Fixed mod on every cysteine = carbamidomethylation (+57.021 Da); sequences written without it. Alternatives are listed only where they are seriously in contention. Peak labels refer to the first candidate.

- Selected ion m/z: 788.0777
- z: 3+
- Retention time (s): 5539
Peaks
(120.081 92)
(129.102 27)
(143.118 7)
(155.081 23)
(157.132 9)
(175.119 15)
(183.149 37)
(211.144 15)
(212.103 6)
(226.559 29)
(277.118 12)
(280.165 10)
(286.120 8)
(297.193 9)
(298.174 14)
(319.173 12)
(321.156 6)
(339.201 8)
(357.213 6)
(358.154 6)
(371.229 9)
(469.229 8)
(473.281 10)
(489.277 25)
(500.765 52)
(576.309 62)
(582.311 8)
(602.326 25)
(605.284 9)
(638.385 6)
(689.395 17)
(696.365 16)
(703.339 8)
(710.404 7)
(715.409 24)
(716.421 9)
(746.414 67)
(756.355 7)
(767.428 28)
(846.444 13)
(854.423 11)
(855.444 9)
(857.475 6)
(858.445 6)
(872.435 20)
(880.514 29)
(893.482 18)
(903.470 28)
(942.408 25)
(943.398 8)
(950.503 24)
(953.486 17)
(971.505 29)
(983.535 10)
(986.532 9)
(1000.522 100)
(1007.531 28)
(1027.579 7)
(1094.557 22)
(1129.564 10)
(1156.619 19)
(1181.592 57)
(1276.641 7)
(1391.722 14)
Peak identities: [(358.154, "y3 +HAM"), (942.408, "y10"), (605.284, "y13^2 +PGI"), (983.535, "b12"), (157.132, "a2")]
Peptide call: AIGAGLAMGIGAIGPGIGEGNVGAHAM (prob. 0.60); alternatively something else (prob. 0.40)
Neutral mass: 2361.211 Da

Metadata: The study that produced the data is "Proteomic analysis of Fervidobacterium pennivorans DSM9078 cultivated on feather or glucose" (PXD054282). Taxonomy: Fervidobacterium pennivorans DSM 9078. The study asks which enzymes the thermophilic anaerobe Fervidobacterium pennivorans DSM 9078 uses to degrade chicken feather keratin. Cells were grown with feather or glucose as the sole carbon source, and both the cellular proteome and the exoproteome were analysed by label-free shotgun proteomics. Sample details: strain: DSM 9078; genome: CP003260. Digest: trypsin. The measurements were made on Orbitrap Exploris 480.